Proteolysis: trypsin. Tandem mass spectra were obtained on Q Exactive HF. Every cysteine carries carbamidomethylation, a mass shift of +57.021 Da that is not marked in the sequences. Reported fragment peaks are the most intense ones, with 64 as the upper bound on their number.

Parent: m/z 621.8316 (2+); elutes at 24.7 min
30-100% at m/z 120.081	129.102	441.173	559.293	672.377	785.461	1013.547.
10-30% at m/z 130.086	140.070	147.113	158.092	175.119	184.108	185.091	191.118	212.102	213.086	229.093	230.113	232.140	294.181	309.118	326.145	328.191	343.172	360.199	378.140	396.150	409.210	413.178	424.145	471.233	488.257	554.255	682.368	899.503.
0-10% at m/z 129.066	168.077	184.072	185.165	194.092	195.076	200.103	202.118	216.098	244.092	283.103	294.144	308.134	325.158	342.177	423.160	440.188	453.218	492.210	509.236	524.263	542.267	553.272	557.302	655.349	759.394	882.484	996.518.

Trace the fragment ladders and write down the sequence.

The precursor m/z of 621.8316 at charge 2+ translates to a neutral mass of 1241.649 Da.

Series: y; read from: C-terminus; start: water plus a proton (19.018):
y1 175.119: +156.101 = R
y2 232.140: +57.021 = G
y3 360.199: +128.059 = Q
y4 488.257: +128.058 = Q
y5 559.293: +71.036 = A
y6 672.377: +113.084 = L/I
y7 785.461: +113.084 = L/I
y8 899.503: +114.042 = N
y9 1013.547: +114.044 = N
Delta mass, final y ion to intact peptide (MH+): 229.11 = possibly Q + T (order not shown)

These singly charged ions give only part of the sequence: [229.11 Da]NNLLAQQGR. L is written for L/I.

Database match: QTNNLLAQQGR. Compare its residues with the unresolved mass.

Gap 229.11 -> QT (229.106)
Total: 1241.648 Da calculated, 1241.649 Da from the precursor.

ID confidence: 0.99
Marked peaks:
y1-NH3	158.09
y1	175.12
int. AQ	200.10
a2	202.12
b2-H2O	212.10
b2-NH3	213.09
int. TN	216.10
int. NN	229.09
b2	230.11
y2	232.14
b3-H2O	326.15
int. NNL	342.18
y3-NH3	343.17
y3	360.20
b4-H2O	440.19
b4-NH3	441.17
y4-NH3	471.23
y4	488.26
y5-NH3	542.27
b5-H2O	553.27
b5-NH3	554.26
y5	559.29
y6-NH3	655.35
y6	672.38
y7	785.46
y8-NH3	882.48
y8	899.50
y9-NH3	996.52
y9	1013.55